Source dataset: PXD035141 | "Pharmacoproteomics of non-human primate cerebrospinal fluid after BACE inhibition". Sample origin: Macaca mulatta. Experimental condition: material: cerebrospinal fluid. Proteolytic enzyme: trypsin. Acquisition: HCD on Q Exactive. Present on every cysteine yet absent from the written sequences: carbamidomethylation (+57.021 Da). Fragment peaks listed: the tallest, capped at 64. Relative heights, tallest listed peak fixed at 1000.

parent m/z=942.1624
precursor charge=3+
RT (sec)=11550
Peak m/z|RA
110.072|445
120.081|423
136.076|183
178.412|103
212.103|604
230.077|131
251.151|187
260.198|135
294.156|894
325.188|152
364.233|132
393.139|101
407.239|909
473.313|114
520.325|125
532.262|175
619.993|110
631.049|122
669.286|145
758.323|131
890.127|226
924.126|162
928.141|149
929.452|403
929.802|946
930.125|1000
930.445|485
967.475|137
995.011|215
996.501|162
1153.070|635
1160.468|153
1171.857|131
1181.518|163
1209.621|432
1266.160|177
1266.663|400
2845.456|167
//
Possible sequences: {"[+43.0058]-IHLISTQSAIPYALRVELEDWNGR": "40%"}
Identified fragments:
immonium H: 110.072
immonium Y: 136.076
b2: 294.156
int(HLI): 364.233
b3: 407.239
b4: 520.325
y4: 532.262
y6-H2O: 758.323
y23+++: 890.127
y17++: 995.011
y20++: 1153.070
y21++: 1209.621
y22++: 1266.160
y22++ 13C: 1266.663